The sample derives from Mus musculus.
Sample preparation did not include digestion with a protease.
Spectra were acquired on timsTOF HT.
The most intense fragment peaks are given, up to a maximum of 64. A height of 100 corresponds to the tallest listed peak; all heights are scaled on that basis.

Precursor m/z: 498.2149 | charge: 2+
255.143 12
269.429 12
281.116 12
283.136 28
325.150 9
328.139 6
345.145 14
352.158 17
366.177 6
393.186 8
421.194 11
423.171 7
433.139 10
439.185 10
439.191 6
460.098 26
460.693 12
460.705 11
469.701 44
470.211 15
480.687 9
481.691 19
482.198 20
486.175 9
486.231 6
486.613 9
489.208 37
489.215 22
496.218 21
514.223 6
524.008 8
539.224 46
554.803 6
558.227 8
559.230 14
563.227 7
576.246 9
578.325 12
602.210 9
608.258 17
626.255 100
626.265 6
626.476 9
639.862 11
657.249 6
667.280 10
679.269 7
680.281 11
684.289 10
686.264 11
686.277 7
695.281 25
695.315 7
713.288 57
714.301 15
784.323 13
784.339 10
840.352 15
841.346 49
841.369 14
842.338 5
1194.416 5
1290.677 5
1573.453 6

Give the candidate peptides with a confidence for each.
GPGASSGPGGDH
Reliability: 99%
Alternative assignments: nothing close

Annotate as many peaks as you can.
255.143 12 unknown
269.429 12 unknown
281.116 12 unknown
283.136 28 b4
325.150 9 unknown
328.139 6 unknown
345.145 14 unknown
352.158 17 b5-H2O
366.177 6 unknown
393.186 8 unknown
421.194 11 unknown
423.171 7 unknown
433.139 10 unknown
439.185 10 unknown
439.191 6 b6-H2O
460.098 26 unknown
460.693 12 y11-H2O²⁺
460.705 11 unknown
469.701 44 y11²⁺
470.211 15 unknown
480.687 9 unknown
481.691 19 unknown
482.198 20 y5
486.175 9 unknown
486.231 6 a7
486.613 9 unknown
489.208 37 precursor-H2O²⁺
489.215 22 unknown
496.218 21 b7-H2O
514.223 6 b7
524.008 8 unknown
539.224 46 y6
554.803 6 unknown
558.227 8 unknown
559.230 14 unknown
563.227 7 unknown
576.246 9 unknown
578.325 12 unknown
602.210 9 unknown
608.258 17 unknown
626.255 100 y7
626.265 6 unknown
626.476 9 unknown
639.862 11 unknown
657.249 6 unknown
667.280 10 unknown
679.269 7 unknown
680.281 11 unknown
684.289 10 unknown
686.264 11 unknown
686.277 7 unknown
695.281 25 y8-H2O
695.315 7 unknown
713.288 57 y8
714.301 15 unknown
784.323 13 y9
784.339 10 unknown
840.352 15 b11
841.346 49 y10
841.369 14 unknown
842.338 5 unknown
1194.416 5 unknown
1290.677 5 unknown
1573.453 6 unknown

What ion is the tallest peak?
Peak m/z 626.255 -> y7: the last 7 residues (SGPGGDH), charge 1+.

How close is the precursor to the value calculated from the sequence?
The expected m/z is 498.2125, making the error +4.8 ppm.

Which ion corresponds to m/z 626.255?
The peak at m/z 626.255 comes from y7, that is, the last 7 residues (SGPGGDH), charge 1+.